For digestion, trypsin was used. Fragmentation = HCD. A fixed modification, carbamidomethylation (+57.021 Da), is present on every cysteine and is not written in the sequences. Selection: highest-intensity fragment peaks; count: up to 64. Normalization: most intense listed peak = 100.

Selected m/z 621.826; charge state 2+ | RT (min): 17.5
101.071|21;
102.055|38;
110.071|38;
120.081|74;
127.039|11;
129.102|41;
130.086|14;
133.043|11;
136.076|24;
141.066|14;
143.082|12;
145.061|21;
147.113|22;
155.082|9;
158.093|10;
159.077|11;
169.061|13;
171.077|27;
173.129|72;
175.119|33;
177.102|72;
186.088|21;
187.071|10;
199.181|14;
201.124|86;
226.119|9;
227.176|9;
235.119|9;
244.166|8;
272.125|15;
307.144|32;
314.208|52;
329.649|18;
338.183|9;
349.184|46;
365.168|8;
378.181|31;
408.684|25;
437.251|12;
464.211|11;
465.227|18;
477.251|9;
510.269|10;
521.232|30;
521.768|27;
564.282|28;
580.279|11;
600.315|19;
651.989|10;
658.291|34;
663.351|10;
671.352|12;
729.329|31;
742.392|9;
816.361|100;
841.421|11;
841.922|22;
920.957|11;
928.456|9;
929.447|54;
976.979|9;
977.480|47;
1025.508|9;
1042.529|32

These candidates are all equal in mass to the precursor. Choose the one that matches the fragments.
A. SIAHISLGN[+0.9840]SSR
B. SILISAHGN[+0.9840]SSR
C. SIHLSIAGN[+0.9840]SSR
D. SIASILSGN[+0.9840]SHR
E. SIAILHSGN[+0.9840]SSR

Option B, SILISAHGN[+0.9840]SSR.

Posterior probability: 0.99
Annotation:
- 110.071: immonium H
- 141.066: SA-H2O internal
- 158.093: y1-NH3+
- 159.077: SA internal
- 173.129: a2+
- 175.119: y1+
- 199.181: IL-CO internal
- 201.124: b2+
- 227.176: IL internal
- 314.208: b3+
- 329.649: y6++
- 349.184: y3+
- 365.168: y7++
- 408.684: y8++
- 464.211: y4+
- 465.227: y9++
- 521.232: y5+
- 521.768: y10++
- 658.291: y6+
- 729.329: y7+
- 816.361: y8+
- 929.447: y9+
- 1025.508: y10-NH3+
- 1042.529: y10+